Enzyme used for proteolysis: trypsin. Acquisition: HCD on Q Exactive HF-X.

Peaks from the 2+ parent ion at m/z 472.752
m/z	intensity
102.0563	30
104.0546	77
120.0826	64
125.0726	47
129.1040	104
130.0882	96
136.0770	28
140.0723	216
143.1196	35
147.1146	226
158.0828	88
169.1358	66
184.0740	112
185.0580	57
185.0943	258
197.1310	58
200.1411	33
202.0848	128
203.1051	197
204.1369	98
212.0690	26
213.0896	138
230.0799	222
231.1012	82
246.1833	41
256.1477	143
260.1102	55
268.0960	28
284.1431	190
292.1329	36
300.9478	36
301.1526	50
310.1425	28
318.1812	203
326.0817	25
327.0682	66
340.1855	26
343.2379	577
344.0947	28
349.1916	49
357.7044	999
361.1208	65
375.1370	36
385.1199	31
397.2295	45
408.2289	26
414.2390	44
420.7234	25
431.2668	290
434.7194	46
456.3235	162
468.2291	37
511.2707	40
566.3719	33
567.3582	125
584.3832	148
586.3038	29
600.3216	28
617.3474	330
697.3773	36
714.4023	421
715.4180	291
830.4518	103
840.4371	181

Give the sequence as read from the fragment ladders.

The neutral mass of the precursor (m/z 472.752, 2+) is 943.489 Da.

The y series goes from the C-terminus, and its starting value is water plus a proton (19.018):
y1 147.1146: +128.0968 = K
y2 246.1833: +99.0687 = V
y3 343.2379: +97.0546 = P
y4 456.3235: +113.0856 = L/I
y5 584.3832: +128.0597 = Q
y6 715.4180: +131.0348 = M
y7 830.4518: +115.0338 = D
From the end of the y ladder to the whole peptide (MH+): 114.04 = N

From a start of one proton (1.007), the b ions read from the N-terminal end:
b2 230.0799: +229.0726 = possibly D + N
b3 361.1208: +131.0409 = M

Peptide match NDMQLPVK; calc. mass 943.480 Da. Telling L from I takes more than these masses.

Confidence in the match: 0.99
Peak labels: 147.1146: y1, 246.1833: y2, 343.2379: y3, 456.3235: y4, 584.3832: y5, 715.4180: y6, 830.4518: y7, 230.0799: b2, 361.1208: b3, 129.1040: y1-H2O, 130.0882: y1-NH3, 567.3582: y5-NH3, 212.0690: b2-H2O, 344.0947: b3-NH3, 202.0848: a2, 375.1370: DMQ internal, 104.0546: immonium M
Likely interfering peptide: ETPWLNGK (2+, m/z 472.75): 204.1369: y2, 231.1012: b2, 318.1812: y3, 431.2668: y4, 617.3474: y5, 714.4023: y6